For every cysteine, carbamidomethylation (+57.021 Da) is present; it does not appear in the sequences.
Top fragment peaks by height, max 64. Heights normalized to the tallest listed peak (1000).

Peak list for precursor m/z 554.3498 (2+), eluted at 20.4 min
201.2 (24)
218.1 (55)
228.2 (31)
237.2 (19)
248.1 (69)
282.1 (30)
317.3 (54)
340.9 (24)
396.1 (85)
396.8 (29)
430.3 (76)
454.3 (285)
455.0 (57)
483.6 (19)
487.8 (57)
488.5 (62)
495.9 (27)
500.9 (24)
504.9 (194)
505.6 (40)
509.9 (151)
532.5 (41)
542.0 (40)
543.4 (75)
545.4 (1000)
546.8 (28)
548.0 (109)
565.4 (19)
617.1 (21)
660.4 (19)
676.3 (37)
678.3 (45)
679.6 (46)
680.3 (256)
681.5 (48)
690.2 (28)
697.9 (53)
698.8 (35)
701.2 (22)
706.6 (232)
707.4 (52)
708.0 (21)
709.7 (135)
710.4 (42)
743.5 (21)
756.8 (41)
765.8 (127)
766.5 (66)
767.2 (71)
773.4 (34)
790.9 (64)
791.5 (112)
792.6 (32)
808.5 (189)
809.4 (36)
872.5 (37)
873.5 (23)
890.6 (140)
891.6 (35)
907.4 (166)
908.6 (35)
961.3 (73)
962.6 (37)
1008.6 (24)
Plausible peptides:
1) VTVQHILVAK: very high, 99%
Formula: C51H90N14O13
Calculated monoisotopic mass: 1106.6812 Da
Error: +3.5 ppm
Matched intensity: 57%
Bond coverage: 8 of 9
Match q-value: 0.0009
Source protein: Foldase protein PrsA 1 (prsA1, Q88X05)
Protein's organism: Lactiplantibacillus plantarum
Neutral mass: 1106.685 Da
Order not shown by the fragments: A9-K10
Ion assignments:
201.2 (24) = ?
218.1 (55) = y2
228.2 (31) = ?
237.2 (19) = ?
248.1 (69) = ?
282.1 (30) = b3-H2O
317.3 (54) = y3
340.9 (24) = ?
396.1 (85) = ?
396.8 (29) = ?
430.3 (76) = y4
454.3 (285) = y8++
455.0 (57) = ?
483.6 (19) = ?
487.8 (57) = ?
488.5 (62) = ?
495.9 (27) = ?
500.9 (24) = ?
504.9 (194) = y9++
505.6 (40) = ?
509.9 (151) = ?
532.5 (41) = ?
542.0 (40) = ?
543.4 (75) = y5
545.4 (1000) = p-H2O++
546.8 (28) = ?
548.0 (109) = ?
565.4 (19) = b5
617.1 (21) = ?
660.4 (19) = b6-H2O
676.3 (37) = ?
678.3 (45) = b6
679.6 (46) = ?
680.3 (256) = y6
681.5 (48) = ?
690.2 (28) = ?
697.9 (53) = ?
698.8 (35) = ?
701.2 (22) = ?
706.6 (232) = ?
707.4 (52) = ?
708.0 (21) = ?
709.7 (135) = ?
710.4 (42) = ?
743.5 (21) = ?
756.8 (41) = ?
765.8 (127) = ?
766.5 (66) = ?
767.2 (71) = ?
773.4 (34) = b7-H2O
790.9 (64) = ?
791.5 (112) = b7
792.6 (32) = b7 M+1
808.5 (189) = y7
809.4 (36) = y7 M+1
872.5 (37) = b8-H2O
873.5 (23) = ?
890.6 (140) = b8
891.6 (35) = b8 M+1
907.4 (166) = y8
908.6 (35) = y8 M+1
961.3 (73) = ?
962.6 (37) = ?
1008.6 (24) = y9

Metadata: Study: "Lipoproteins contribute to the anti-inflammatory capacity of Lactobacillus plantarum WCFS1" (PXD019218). The sample material stems from Lactiplantibacillus plantarum WCFS1. Lactobacillus plantarum WCFS1 wild type and its lgt (prolipoprotein diacylglyceryl transferase) deletion mutant were compared by proteomics of culture supernatant proteins. The aim was to see how loss of lipoprotein acylation changes the secreted proteins, including release of lipoproteins. Sample conditions: strain: WCFS1; material: culture supernatant proteins; medium: chemically defined medium; extract: TCA precipitation, SDS-PAGE gel slices; genotype: lgt deletion mutant; fraction: gel slice 5. The proteins had been digested by trypsin. Which instrument and fragmentation? LTQ Orbitrap and CID. Fragment masses are of low resolution, good to about 0.5 m/z.